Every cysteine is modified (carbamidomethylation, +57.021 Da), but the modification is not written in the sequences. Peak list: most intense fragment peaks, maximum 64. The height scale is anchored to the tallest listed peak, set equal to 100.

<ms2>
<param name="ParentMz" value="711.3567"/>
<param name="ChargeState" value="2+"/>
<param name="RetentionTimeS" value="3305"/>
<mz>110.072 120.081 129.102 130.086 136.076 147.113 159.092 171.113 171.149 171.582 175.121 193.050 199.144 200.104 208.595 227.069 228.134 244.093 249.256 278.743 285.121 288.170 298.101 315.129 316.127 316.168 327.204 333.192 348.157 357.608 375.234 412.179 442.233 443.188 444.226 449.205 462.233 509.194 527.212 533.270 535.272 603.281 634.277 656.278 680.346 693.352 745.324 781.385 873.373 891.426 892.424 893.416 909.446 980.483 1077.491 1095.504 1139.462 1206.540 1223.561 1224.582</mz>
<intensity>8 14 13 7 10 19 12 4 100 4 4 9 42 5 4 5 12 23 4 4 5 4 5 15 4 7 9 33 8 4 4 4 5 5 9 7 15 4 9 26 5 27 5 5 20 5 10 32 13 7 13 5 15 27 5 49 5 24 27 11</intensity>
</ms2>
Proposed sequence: VVQDAQTFAEWK (prob. 99%)
PTMs: none; Formula: C65H96N16O20; Calculated monoisotopic mass: 1420.6987 Da; Precursor error: +0.1 ppm; Organism: Homo sapiens; Measured neutral mass: 1420.699 Da; Residues the ladder does not order: none
Ions assigned:
147.11 y1
333.19 y2
462.23 y3
533.27 y4
680.35 y5
781.39 y6
909.45 y7
980.48 y8
1095.50 y9
1223.56 y10
199.14 b2
327.20 b3
442.23 b4
129.10 y1-H2O
130.09 y1-NH3
316.17 y2-NH3
444.23 y3-H2O
891.43 y7-H2O
892.42 y7-NH3
1077.49 y9-H2O
1206.54 y10-NH3
603.28 y10-H2O++
171.15 a2
200.10 internal AQ
228.13 internal VQ
244.09 internal QD
315.13 internal QDA
316.13 internal EW
348.16 internal FAE
443.19 internal QDAQ
449.21 internal TFAE
120.08 F immonium
159.09 W immonium

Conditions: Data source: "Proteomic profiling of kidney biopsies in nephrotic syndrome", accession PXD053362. Sample source (organism): Homo sapiens. Kidney biopsies from children and adults with idiopathic nephrotic syndrome, classified as minimal change disease or focal segmental glomerulosclerosis across three age groups, were laser-microdissected into glomeruli and tubulointerstitium and analysed by label-free proteomics. The aim was to find proteomic patterns related to histological pattern and age. The sample: material: laser-microdissected kidney biopsy tissue (FFPE); clinical group: idiopathic nephrotic syndrome. Digestion protease: trypsin. Spectra were recorded on Orbitrap Exploris 480 using HCD fragmentation.